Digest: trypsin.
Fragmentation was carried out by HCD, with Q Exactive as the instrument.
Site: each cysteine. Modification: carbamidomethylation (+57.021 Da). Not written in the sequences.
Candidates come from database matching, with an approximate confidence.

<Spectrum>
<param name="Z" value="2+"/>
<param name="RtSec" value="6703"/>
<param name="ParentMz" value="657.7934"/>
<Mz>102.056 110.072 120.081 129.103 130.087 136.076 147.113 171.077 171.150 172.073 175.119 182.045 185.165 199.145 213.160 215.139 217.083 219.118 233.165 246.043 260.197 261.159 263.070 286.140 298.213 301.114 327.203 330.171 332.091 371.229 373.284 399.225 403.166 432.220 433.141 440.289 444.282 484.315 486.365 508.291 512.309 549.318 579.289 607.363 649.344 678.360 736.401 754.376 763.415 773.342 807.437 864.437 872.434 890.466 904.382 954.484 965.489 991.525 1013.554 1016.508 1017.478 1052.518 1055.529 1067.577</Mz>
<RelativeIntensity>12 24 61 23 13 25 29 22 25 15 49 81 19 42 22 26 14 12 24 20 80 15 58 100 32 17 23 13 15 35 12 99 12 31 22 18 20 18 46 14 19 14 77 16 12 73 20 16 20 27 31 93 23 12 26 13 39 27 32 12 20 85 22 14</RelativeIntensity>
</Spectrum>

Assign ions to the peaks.
y1 (175.119) | y4 (432.220) | y5 (579.289) | y6 (678.360) | y7 (864.437) | y8 (965.489) | y9 (1052.518) | b2 (263.070) | b3-18 (332.091) | b4-18 (433.141) | immonium E (102.056) | immonium F (120.081)

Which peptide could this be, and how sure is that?
DM[+15.9949]STWVFGAER [very strong, 99%]

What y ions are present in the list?
y1, y4, y5, y6, y7, y8 and y9.

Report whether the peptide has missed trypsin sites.
None present.

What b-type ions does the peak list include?
b2.